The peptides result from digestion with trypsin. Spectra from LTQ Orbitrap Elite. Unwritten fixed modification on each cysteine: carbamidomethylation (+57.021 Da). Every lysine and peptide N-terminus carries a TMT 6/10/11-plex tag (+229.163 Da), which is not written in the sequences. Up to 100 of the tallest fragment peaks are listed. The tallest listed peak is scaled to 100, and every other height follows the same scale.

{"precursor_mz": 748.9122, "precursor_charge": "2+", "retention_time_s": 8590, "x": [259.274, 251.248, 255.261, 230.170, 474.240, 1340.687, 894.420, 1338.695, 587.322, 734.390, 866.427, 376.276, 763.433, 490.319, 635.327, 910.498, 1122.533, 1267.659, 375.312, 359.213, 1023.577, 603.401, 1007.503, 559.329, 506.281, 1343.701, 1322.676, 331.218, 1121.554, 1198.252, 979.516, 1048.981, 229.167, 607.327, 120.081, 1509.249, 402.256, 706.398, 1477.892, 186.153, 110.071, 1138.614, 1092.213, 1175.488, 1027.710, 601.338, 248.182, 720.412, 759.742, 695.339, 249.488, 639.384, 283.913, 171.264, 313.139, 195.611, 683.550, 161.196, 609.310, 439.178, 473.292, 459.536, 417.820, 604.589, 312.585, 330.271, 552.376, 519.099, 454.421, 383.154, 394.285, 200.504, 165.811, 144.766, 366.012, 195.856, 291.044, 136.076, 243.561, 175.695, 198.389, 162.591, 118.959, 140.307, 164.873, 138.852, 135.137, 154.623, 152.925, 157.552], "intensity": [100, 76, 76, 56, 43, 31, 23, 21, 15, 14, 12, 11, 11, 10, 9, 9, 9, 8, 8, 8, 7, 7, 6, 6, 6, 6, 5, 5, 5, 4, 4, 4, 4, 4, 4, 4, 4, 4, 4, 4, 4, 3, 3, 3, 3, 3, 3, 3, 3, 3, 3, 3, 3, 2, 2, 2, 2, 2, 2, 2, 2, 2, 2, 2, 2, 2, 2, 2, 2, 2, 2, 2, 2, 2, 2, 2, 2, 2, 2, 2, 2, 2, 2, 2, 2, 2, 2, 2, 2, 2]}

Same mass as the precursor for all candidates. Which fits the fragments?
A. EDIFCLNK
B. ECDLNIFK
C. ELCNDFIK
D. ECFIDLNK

Which one? A, EDIFCLNK.

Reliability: 0.99
Peak annotations: [(120.08, "F immonium"), (230.17, "whole tag"), (331.22, "a1"), (359.21, "b1"), (376.28, "y1"), (473.29, "y2-NH3"), (474.24, "b2"), (490.32, "y2"), (559.33, "a3"), (587.32, "b3"), (603.40, "y3"), (706.40, "a4"), (734.39, "b4"), (763.43, "y4"), (866.43, "a5"), (894.42, "b5"), (910.50, "y5"), (979.52, "a6"), (1007.50, "b6"), (1023.58, "y6"), (1121.55, "b7"), (1138.61, "y7")]